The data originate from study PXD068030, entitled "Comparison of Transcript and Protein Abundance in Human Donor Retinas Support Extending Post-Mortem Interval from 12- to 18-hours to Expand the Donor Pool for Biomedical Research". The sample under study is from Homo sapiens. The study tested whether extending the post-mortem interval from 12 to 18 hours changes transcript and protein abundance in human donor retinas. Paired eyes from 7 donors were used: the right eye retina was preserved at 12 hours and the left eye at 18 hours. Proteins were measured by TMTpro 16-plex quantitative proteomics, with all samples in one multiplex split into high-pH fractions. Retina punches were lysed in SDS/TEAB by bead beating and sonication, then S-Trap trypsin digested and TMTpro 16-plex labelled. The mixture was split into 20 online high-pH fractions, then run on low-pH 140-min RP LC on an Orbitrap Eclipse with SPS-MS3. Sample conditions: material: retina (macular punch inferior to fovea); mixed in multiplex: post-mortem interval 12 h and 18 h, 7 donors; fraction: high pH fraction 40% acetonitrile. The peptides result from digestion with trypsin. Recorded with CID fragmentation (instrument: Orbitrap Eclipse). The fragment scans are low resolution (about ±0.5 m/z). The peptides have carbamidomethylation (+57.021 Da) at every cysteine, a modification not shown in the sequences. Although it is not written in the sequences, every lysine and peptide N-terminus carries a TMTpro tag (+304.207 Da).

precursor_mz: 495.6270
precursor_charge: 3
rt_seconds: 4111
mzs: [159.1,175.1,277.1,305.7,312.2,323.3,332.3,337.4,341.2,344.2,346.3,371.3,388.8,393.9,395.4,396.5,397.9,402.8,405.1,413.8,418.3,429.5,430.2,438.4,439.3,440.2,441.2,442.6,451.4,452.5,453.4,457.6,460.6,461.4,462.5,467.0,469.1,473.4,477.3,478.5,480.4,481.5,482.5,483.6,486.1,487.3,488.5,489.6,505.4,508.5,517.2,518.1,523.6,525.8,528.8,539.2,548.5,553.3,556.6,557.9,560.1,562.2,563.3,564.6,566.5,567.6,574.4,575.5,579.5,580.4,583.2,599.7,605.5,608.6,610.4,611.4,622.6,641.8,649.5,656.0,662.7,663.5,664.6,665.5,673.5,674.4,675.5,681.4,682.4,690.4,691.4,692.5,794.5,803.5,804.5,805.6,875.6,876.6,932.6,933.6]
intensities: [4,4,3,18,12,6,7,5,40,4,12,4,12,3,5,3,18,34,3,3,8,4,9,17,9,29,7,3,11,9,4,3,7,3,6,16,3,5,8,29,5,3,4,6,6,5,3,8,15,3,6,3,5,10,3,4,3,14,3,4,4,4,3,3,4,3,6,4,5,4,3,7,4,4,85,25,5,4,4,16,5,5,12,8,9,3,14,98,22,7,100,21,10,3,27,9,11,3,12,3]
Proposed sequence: LSWLAGLQHR
Confidence: secure, 99%
Lower-ranked matches: none in contention
PTMs: only the fixed ones
Precursor mass error: +0.5 ppm
From protein: GH3 domain-containing protein (GHDC, Q8N2G8)
Residues: 29-38
Species: Homo sapiens
Neutral mass: 1483.859 Da
Interpreted peaks: 175.1 = y1 +R; 312.2 = y2 +H; 440.2 = y3 +Q; 553.3 = y4 +L; 610.4 = y5 +G; 305.7 = y5++; 681.4 = y6 +A; 341.2 = y6++; 794.5 = y7 +L; 397.9 = y7++; 418.3 = b1 +L; 505.4 = b2 +S; 691.4 = b3 +W; 804.5 = b4 +L; 402.8 = b4++; 875.6 = b5 +A; 438.4 = b5++; 932.6 = b6 +G; 467.0 = b6++; 656.0 = b9++ +LQH; 673.5 = b3-H2O; 477.3 = a2; 159.1 = immonium W; 441.2 = y3 M+1; 611.4 = y5 M+1; 674.4 = b3-H2O M+1; 682.4 = y6 M+1; 692.5 = b3 M+1; 805.6 = b4 M+1; 876.6 = b5 M+1; 933.6 = b6 M+1